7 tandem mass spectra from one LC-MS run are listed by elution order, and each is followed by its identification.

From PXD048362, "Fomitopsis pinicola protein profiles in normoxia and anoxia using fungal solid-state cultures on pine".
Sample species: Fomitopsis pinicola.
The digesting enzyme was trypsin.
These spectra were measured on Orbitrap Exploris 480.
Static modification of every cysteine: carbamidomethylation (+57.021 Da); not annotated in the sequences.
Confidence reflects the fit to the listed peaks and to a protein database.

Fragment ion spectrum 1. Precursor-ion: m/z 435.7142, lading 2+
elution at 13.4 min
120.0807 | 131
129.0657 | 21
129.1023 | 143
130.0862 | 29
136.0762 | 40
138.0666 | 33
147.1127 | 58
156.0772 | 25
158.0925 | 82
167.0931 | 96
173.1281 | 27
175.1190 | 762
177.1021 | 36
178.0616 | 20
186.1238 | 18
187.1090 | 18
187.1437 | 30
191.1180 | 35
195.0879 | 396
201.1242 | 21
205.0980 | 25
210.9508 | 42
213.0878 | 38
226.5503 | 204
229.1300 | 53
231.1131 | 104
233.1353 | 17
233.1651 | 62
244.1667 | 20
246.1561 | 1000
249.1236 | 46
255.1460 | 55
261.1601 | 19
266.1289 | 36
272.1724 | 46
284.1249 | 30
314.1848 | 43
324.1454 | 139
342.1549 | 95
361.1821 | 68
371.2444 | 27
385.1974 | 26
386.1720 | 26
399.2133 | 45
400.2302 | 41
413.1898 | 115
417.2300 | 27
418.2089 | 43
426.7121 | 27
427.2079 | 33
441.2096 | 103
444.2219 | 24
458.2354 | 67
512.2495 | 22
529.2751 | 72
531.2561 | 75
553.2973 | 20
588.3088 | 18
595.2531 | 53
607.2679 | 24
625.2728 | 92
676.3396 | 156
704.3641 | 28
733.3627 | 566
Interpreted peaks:
175.1190	y1 +R
246.1561	y2 +A
361.1821	y3 +D
458.2354	y4 +P
529.2751	y5 +A
676.3396	y6 +F
733.3627	y7 +G
195.0879	b2 +HG
342.1549	b3 +F
413.1898	b4 +A
625.2728	b6 +PD
158.0925	y1-NH3
229.1300	y2-NH3
441.2096	y4-NH3
512.2495	y5-NH3
324.1454	b3-H2O
607.2679	b6-H2O
167.0931	a2
385.1974	a4
426.7121	precursor-H2O++
177.1021	GF-CO internal
205.0980	GF internal
213.0878	PD internal
284.1249	APD internal
120.0807	imm. F
Match: HGFAPDAR (confident, 99%)
Modified residues: none | Elemental formula: C38H55N13O11 | Calculated monoisotopic mass: 869.4144 Da | Backbone bonds with an ion: 7 of 7 | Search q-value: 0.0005 | Measured neutral mass: 869.414 Da | Order not fixed by the main ion series: none

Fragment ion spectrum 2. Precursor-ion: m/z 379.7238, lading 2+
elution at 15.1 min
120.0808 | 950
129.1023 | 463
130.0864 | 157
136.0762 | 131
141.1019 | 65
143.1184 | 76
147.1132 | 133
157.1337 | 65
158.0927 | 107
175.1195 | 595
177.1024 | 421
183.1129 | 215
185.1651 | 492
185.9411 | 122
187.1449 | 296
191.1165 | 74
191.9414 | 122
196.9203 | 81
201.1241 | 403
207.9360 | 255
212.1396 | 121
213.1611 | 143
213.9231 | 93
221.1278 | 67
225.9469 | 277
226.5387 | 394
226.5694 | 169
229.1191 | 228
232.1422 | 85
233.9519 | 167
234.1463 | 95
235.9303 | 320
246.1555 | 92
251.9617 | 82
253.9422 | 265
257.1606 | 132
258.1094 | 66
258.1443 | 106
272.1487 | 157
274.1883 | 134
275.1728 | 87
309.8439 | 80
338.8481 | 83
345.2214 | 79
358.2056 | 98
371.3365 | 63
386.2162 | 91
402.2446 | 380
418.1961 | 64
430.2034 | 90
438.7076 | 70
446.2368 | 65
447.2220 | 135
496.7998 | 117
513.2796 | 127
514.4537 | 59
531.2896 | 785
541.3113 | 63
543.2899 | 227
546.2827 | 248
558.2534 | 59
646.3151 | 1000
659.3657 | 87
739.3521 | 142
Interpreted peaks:
147.1132	y1 +K
275.1728	y2 +Q
447.2220	y4 +GD
546.2827	y5 +V
659.3657	y6 +L
213.1611	b2 +VL
129.1023	y1-H2O
130.0864	y1-NH3
257.1606	y2-H2O
258.1443	y2-NH3
185.1651	a2
Match: VLVGDQK (fairly confident, 90%)
Modified residues: none | Elemental formula: C33H59N9O11 | Calculated monoisotopic mass: 757.4334 Da | Backbone bonds with an ion: 5 of 6 | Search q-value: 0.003 | Measured neutral mass: 757.433 Da | Order not fixed by the main ion series: G4-D5

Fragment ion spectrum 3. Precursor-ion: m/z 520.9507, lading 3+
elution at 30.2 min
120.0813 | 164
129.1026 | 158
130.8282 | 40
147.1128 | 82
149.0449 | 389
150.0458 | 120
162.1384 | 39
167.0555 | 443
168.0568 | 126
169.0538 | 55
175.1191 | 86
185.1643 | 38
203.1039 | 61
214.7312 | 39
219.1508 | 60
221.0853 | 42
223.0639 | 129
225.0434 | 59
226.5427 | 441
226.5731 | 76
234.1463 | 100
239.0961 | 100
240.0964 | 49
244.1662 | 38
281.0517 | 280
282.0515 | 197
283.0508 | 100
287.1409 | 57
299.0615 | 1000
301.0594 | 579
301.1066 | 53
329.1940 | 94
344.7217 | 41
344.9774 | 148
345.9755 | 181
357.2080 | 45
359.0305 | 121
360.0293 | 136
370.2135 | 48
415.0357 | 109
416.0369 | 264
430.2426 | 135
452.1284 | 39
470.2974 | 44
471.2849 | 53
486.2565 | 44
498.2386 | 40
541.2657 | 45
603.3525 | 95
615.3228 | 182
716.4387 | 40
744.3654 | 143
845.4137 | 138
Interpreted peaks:
175.1191	y1 +R
329.1940	y3 +GP
430.2426	y4 +T
615.3228	y6 +GQ
744.3654	y7 +E
845.4137	y8 +T
603.3525	b5
716.4387	b6 +I
219.1508	a2
120.0813	imm. F
Match: FVKEVITEGQTGPR (confident, 99%)
Modified residues: none | Elemental formula: C69H113N19O22 | Calculated monoisotopic mass: 1559.8308 Da | Backbone bonds with an ion: 7 of 13 | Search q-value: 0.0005 | Measured neutral mass: 1559.830 Da | Order not fixed by the main ion series: F1-V5, G9-Q10, G12-P13

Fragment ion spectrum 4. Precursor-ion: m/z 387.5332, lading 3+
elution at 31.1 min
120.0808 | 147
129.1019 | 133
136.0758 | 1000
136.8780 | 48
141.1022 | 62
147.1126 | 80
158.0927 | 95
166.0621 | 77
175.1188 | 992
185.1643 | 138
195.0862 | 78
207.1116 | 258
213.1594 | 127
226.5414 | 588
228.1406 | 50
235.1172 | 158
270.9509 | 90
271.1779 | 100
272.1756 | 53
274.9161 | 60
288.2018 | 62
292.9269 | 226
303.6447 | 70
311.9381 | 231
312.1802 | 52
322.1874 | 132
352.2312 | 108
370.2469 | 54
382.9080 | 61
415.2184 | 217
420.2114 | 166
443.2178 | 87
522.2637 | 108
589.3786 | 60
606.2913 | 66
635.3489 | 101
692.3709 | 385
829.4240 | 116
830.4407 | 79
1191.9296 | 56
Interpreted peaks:
175.1188	y1 +R
322.1874	y2 +F
522.2637	y4 +AE
635.3489	y5 +L
692.3709	y6 +G
829.4240	y7 +H
415.2184	y7++
235.1172	b4++
420.2114	b8++
158.0927	y1-NH3
207.1116	a2
195.0862	HG internal
120.0808	imm. F
136.0758	imm. Y
Match: YAPHGLAEFR (confident, 99%)
Modified residues: none | Elemental formula: C54H77N15O14 | Calculated monoisotopic mass: 1159.5774 Da | Backbone bonds with an ion: 6 of 9 | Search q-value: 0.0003 | Measured neutral mass: 1159.578 Da | Order not fixed by the main ion series: Y1-P3, A7-E8

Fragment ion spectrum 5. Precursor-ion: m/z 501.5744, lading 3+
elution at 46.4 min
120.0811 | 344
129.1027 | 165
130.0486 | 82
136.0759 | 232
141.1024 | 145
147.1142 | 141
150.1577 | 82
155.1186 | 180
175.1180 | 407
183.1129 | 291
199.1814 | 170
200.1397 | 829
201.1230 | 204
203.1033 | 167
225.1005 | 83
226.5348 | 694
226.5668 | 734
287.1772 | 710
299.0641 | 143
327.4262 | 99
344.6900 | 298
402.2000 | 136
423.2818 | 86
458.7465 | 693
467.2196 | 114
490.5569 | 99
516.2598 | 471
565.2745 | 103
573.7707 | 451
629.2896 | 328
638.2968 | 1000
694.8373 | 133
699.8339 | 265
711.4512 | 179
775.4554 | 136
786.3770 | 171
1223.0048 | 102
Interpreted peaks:
175.1180	y1 +R
287.1772	y4++ +ERL
344.6900	y5++ +D
402.2000	y6++ +D
458.7465	y7++ +I
516.2598	y8++ +D
573.7707	y9++ +D
638.2968	y10++ +E
694.8373	y11++ +L
786.3770	y6-NH3
629.2896	y10-H2O++
200.1397	a2
Match: NLEDDIDDERLR (confident, 99%)
Modified residues: none | Elemental formula: C60H99N19O26 | Calculated monoisotopic mass: 1501.7009 Da | Backbone bonds with an ion: 9 of 11 | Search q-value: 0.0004 | Measured neutral mass: 1501.701 Da | Order not fixed by the main ion series: E9-L11

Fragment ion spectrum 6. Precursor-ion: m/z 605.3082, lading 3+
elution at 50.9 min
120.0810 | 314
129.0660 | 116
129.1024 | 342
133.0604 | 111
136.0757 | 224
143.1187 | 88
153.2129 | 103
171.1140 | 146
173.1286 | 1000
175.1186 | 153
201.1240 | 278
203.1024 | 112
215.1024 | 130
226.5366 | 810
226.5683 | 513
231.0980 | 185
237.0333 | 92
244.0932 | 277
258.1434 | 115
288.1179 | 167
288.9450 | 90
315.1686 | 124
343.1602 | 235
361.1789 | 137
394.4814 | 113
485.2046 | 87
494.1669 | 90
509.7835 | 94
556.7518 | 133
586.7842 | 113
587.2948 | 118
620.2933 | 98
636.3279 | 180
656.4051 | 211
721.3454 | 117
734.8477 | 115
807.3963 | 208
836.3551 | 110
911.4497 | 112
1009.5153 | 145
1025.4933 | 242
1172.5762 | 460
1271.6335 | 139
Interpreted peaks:
175.1186	y1 +R
620.2933	y5
911.4497	y7 +YK
1025.4933	y8 +N
1172.5762	y9 +F
586.7842	y9++
1271.6335	y10 +V
636.3279	y10++
807.3963	y14++
201.1240	b2 +SL
258.1434	b3 +G
734.8477	y12-NH3++
173.1286	a2
129.0660	GA internal
143.1187	LG-CO internal
171.1140	LG internal
203.1024	TE-CO internal
215.1024	DV internal
231.0980	TE internal
244.0932	EN internal
343.1602	GADV internal
120.0810	imm. F
136.0757	imm. Y
Match: SLGADVVFNYKTENTR (confident, 99%)
Modified residues: none | Elemental formula: C79H124N22O27 | Calculated monoisotopic mass: 1812.9006 Da | Backbone bonds with an ion: 8 of 15 | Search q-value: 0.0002 | Measured neutral mass: 1812.903 Da | Order not fixed by the main ion series: S1-L2, A4-V6, Y10-K11, T12-T15

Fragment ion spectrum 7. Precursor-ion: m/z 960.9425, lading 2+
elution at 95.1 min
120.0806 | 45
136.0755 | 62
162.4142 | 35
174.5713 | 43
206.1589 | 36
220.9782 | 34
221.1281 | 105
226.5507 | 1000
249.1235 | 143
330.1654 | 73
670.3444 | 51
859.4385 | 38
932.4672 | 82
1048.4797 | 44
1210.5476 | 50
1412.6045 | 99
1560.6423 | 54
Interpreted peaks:
932.4672	y8
1210.5476	y10 +YD
1412.6045	y12 +SD
249.1235	b2 +TF
221.1281	a2
120.0806	imm. F
136.0755	imm. Y
Match: TFIFSDYDYVGGAFYR (fairly confident, 90%)
Modified residues: none | Elemental formula: C93H121N19O26 | Calculated monoisotopic mass: 1919.8730 Da | Backbone bonds with an ion: 4 of 15 | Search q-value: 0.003 | Measured neutral mass: 1919.870 Da | Order not fixed by the main ion series: T1-F2, I3-F4, S5-D6, Y7-D8, Y9-R16